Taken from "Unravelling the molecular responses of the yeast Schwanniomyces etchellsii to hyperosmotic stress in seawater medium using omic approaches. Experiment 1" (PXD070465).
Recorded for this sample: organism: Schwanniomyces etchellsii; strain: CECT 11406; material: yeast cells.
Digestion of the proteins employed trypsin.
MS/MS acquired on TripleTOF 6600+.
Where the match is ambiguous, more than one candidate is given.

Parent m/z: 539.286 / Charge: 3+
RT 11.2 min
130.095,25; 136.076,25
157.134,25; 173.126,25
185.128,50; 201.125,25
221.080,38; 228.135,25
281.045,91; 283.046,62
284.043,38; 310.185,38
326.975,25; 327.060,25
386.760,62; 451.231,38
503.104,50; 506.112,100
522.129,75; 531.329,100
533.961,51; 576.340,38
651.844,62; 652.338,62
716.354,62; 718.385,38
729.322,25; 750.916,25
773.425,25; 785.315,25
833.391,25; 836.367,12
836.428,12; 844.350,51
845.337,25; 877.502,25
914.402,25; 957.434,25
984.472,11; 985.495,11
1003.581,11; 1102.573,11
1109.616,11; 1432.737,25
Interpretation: ALEHYDDLKDIKR, 99%
PTMs: none; Formula: C71H114N20O23; Monoisotopic mass: 1614.8366 Da; Bonds covered: 7 of 12; Precursor neutral mass: 1614.836 Da
Ions assigned:
136.076  imm(Y)
157.134  a2
185.128  b2
386.760  y6(2+)
451.231  b4
531.329  y4
651.844  y10(2+)
729.322  b6
844.350  b7
957.434  b8